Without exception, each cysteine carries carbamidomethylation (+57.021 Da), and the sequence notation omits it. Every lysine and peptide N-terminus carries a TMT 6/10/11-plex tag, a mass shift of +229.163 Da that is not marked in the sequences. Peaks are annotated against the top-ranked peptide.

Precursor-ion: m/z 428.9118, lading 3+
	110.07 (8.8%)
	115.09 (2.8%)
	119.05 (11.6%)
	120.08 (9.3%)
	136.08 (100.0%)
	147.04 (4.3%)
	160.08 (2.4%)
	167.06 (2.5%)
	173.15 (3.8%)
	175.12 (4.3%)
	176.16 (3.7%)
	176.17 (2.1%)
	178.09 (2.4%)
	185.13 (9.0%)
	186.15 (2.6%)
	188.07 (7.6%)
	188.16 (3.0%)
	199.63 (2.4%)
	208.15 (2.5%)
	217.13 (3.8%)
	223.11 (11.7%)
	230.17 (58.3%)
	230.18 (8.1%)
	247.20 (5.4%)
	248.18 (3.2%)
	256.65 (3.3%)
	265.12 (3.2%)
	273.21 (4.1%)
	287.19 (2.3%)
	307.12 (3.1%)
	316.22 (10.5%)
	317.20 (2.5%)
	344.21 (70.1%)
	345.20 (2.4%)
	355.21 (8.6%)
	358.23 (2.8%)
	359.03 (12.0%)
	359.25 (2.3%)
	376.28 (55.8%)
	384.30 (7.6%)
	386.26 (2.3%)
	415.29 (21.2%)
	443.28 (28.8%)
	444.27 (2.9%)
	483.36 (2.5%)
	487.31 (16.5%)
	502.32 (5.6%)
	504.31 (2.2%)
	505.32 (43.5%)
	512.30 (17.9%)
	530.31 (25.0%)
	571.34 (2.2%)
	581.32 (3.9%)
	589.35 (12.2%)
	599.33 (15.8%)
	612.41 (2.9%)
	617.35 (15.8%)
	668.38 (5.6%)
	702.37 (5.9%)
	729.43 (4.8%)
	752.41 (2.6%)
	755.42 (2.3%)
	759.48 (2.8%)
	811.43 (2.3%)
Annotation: 376.28: y1; 505.32: y2; 668.38: y3; 755.42: y4; 344.21: b1; 443.28: b2; 530.31: b3; 617.35: b4; 359.25: y1-NH3; 487.31: y2-H2O; 512.30: b3-H2O; 599.33: b4-H2O; 316.22: a1; 415.29: a2; 502.32: a3; 589.35: a4; 136.08: imm(Y); 230.17: intact tag
Best candidate: NVSSYEK [0.99]
Mods: only the fixed ones; Chemical formula: C51[13C]8H95N11[15N]2O18; Bond coverage: 6 of 6; From protein: Protein kinase C and casein kinase substrate in neurons protein 2 (PACSIN2, Q9UNF0); Location: 384-390; Taxon: Homo sapiens

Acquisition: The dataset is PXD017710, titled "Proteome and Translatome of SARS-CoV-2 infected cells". Taxon: Homo sapiens. Human cells were infected with SARS-CoV-2 and their proteome and translatome were profiled at 2, 6, 10 and 24 hours after infection. Samples were multiplexed with TMT labelling, with a bridge channel of control sample, and the pooled multiplex was fractionated by high-pH reversed-phase chromatography. The protease here was trypsin. How were the spectra acquired? On Q Exactive HF, using HCD.